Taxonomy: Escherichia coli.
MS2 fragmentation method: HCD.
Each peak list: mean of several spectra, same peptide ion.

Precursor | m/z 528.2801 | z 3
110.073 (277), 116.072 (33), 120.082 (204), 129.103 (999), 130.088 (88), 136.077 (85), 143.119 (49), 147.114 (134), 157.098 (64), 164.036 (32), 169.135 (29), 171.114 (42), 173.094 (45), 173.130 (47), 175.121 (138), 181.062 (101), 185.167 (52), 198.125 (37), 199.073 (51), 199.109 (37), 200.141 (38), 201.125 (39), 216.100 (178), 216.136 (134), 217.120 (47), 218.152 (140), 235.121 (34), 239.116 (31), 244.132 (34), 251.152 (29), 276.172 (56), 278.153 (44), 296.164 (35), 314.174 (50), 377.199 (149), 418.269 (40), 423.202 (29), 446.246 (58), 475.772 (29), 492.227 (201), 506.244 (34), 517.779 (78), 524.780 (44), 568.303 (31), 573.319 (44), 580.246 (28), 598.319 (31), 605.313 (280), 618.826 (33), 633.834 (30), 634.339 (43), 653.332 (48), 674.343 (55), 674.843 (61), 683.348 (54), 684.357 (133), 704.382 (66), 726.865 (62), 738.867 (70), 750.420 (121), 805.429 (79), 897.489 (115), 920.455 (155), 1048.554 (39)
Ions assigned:
- y5, 605.313
- Imm-F, 120.082
- y4, 492.227
- y8, 920.455
- y3, 377.199
- y1, 175.121
- b2, 216.136
- y12(2+), 684.357
- y7, 805.429
- y6, 704.382
- y9(2+), 524.780
- y11(2+) 13C, 634.339
- y9, 1048.554
- b2-NH3, 199.109
- b2-H2O, 198.125
- y10(2+), 598.319
- y11(2+), 633.834
Possible sequences:
1. SKTAFKDTVIDMAR - confident, 99%
Chemical formula: C68H115N19O22S; Calculated monoisotopic mass: 1581.8185 Da; Share of listed intensity explained: 32%; Bond coverage: 11 of 13; Residues whose order the peaks leave open: S1-K2, M12-A13